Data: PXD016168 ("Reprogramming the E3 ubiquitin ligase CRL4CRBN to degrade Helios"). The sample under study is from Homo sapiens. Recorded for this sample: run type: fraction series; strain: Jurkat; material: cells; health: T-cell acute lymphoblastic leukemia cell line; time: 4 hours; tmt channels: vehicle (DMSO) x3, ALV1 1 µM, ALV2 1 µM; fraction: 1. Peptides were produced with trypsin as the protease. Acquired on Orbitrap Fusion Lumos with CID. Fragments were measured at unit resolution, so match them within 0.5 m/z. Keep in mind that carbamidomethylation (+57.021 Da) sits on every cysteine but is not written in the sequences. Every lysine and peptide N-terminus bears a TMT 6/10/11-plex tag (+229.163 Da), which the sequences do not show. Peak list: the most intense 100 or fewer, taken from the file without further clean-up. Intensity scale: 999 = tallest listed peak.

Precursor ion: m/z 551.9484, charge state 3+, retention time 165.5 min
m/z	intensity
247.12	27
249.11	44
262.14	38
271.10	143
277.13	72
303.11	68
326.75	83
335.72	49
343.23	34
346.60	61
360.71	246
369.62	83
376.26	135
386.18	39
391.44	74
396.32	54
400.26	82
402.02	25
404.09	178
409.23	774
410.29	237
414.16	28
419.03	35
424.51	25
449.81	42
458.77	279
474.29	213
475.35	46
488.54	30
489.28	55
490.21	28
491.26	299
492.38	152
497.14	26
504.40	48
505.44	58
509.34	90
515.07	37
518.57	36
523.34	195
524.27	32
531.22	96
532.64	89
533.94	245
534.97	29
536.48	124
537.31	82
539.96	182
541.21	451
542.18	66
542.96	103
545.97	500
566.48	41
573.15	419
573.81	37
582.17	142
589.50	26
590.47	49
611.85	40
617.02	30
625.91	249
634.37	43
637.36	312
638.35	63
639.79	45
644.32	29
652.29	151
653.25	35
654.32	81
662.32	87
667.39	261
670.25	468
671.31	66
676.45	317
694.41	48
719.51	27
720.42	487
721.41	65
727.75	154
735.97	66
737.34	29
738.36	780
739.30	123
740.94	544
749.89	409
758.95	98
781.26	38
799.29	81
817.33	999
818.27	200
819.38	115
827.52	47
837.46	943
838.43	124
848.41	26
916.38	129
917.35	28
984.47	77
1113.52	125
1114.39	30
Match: IMYTVFEHTFH
Posterior probability: 0.99
PTMs: only the fixed ones; Molecular formula: C76[13C]4H113N16[15N]O19S; Calculated mass: 1652.8224 Da; Mass error: +0.6 ppm; Explained intensity: 68%; Cleavages seen: 10 of 10; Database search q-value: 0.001; Peptide ends: one end was not made by the enzyme
Peak identities: 303.11 y2, 404.09 y3, 541.21 y4, 271.10 y4^2+, 670.25 y5, 335.72 y5^2+, 817.33 y6, 409.23 y6^2+, 916.38 y7, 458.77 y7^2+, 509.34 y8^2+, 343.23 b1, 474.29 b2, 637.36 b3, 738.36 b4, 837.46 b5, 984.47 b6, 1113.52 b7, 625.91 b8^2+, 676.45 b9^2+, 749.89 b10^2+, 386.18 y3-H2O, 652.29 y5-H2O, 326.75 y5-H2O^2+, 799.29 y6-H2O, 400.26 y6-H2O^2+, 720.42 b4-H2O, 667.39 b9-H2O^2+, 740.94 b10-H2O^2+, 545.97 p-H2O^3+, 475.35 b2 iso1, 542.18 y4 iso1, 638.35 b3 iso1, 653.25 y5-H2O iso1, 671.31 y5 iso1, 721.41 b4-H2O iso1, 739.30 b4 iso1, 818.27 y6 iso1, 838.43 b5 iso1, 917.35 y7 iso1, 1114.39 b7 iso1